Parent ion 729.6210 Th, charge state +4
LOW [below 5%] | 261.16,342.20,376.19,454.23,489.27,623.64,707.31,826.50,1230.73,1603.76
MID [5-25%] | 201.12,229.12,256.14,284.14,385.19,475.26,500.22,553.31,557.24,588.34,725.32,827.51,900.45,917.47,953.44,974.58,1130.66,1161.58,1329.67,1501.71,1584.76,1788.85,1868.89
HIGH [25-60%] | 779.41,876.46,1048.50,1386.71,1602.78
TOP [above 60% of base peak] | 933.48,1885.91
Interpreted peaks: {"553.31": "y4+", "779.41": "y6+", "876.46": "y7+", "933.48": "y8+", "1048.50": "y9+", "1161.58": "y10+", "1329.67": "y12+", "1386.71": "y13+", "1501.71": "y14+", "1602.78": "y15+", "1788.85": "y16+", "1885.91": "y17+", "229.12": "b2+", "342.20": "b3+", "489.27": "b4+", "588.34": "b5+", "917.47": "b9+", "1584.76": "y15-H2O+", "1868.89": "y17-NH3+", "900.45": "b9-NH3+", "256.14": "int PW-CO", "261.16": "int IF", "284.14": "int PW", "376.19": "int DIF", "454.23": "int PALDG", "475.26": "int DIFV", "500.22": "int PWTD", "557.24": "int PWTDG"}
Match: LDIFVANSGIPWTDGPALDGPPESYKR, firm
Mods: none; Chemical formula: C133H199N33O41; Explained intensity: 87%; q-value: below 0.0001; Protein match: L-xylulose reductase (SMACR_02649, A0A8S9A606); Protein positions: 111-137; Protein's organism: Sordaria macrospora; Residues whose order the peaks leave open: L1-D2, A6-G9, P16-A17, P22-E23, S24-R27

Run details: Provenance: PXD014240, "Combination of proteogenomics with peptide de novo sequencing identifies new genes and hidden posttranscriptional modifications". Taxon: Sordaria macrospora. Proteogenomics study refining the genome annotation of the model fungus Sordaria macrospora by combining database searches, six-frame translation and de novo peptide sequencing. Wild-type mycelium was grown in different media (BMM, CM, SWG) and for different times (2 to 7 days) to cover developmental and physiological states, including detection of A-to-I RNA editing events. The sample: strain: R19027 (wild type); genotype: wild type; genome: PRJNA391581; material: mycelium; time: 7 days; medium: BMM liquid medium; method: trypsin digestion, pH 8. The digestion used trypsin.